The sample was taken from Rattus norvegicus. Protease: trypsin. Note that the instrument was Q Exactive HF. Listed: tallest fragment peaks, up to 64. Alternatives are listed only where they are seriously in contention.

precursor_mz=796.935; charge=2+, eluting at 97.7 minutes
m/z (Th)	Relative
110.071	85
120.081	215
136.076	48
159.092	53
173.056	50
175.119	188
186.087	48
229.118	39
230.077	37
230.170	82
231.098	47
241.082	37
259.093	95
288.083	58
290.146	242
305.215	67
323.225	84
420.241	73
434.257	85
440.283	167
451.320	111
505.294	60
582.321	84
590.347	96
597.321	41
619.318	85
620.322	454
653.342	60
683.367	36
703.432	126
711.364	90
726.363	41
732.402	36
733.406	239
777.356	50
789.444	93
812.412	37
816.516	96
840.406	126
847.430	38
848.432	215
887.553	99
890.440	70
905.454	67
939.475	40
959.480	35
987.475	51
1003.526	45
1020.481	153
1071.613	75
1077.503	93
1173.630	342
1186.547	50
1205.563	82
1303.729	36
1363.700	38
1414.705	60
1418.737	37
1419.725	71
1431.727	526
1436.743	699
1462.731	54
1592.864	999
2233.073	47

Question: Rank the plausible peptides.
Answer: [+304.2071]-DGLILALGMDDR (very strong)

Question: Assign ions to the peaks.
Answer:
* 175.119 = y1
* 290.146 = y2
* 305.215 = intact tag
* 420.241 = b1
* 590.347 = b3
* 703.432 = b4
* 777.356 = y7
* 816.516 = b5
* 887.553 = b6
* 890.440 = y8
* 1003.526 = y9
* 1173.630 = y11
* 1303.729 = b10
* 1592.864 = p

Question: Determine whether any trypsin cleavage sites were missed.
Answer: No, none.

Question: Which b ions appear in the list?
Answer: b1, b3, b4, b5, b6 and b10.

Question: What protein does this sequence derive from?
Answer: Netrin receptor DCC (Dcc, Q63155), residues 77 to 88.